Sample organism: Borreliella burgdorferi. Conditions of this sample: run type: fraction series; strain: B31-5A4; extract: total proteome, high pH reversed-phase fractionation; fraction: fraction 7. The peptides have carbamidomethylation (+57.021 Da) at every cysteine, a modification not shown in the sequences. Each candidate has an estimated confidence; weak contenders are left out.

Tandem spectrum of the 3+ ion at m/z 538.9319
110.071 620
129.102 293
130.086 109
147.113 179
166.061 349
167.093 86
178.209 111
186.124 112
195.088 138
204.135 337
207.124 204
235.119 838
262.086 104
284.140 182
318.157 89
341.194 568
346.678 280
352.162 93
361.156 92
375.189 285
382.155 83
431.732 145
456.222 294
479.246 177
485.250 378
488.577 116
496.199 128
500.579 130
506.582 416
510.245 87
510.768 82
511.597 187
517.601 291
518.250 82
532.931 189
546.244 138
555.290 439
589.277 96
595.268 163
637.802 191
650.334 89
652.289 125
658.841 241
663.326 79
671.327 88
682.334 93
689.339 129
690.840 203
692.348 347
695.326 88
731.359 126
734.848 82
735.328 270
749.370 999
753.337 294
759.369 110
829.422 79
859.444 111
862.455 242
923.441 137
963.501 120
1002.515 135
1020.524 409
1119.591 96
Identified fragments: 147.113 = y(1) +K, 204.135 = y(2) +G, 341.194 = y(3) +H, 456.222 = y(4) +D, 555.290 = y(5) +V, 692.348 = y(6) +H, 346.678 = y(6)^2+, 749.370 = y(7) +G, 375.189 = y(7)^2+, 862.455 = y(8) +I, 431.732 = y(8)^2+, 963.501 = y(9) +T, 1020.524 = y(10) +G, 510.768 = y(10)^2+, 1119.591 = y(11) +V, 690.840 = y(13)^2+ +M[Oxidation]N, 759.369 = y(14)^2+ +H, 506.582 = y(14)^3+, 235.119 = b(2) +PH, 382.155 = b(3) +M[Oxidation], 496.199 = b(4) +N, 595.268 = b(5) +V, 652.289 = b(6) +G, 753.337 = b(7) +T, 923.441 = b(9) +IG, 637.802 = b(12)^2+ +HVD, 734.848 = b(14)^2+ +HG, 129.102 = y(1)-H2O, 130.086 = y(1)-NH3, 186.124 = y(2)-H2O, 731.359 = y(7)-H2O, 1002.515 = y(10)-H2O, 658.841 = y(13)-CH4SO^2+, 318.157 = b(3)-CH4SO, 689.339 = b(7)-CH4SO, 735.328 = b(7)-H2O, 859.444 = b(9)-CH4SO, 207.124 = a(2), 517.601 = prec-CH4SO^3+, 532.931 = prec-H2O^3+, 167.093 = internal GH-CO, 195.088 = internal GH, 262.086 = internal M[Oxidation]N, 352.162 = internal HVD, 361.156 = internal M[Oxidation]NV, 110.071 = imm. H
Best match: PHM[Oxidation]NVGTIGHVDHGK [99%]
Modifications: oxidation on M3
Chemical formula: C68H107N23O21S
Theoretical neutral mass: 1613.7733 Da
Precursor mass error: +0.4 ppm
Share of listed intensity explained: 81%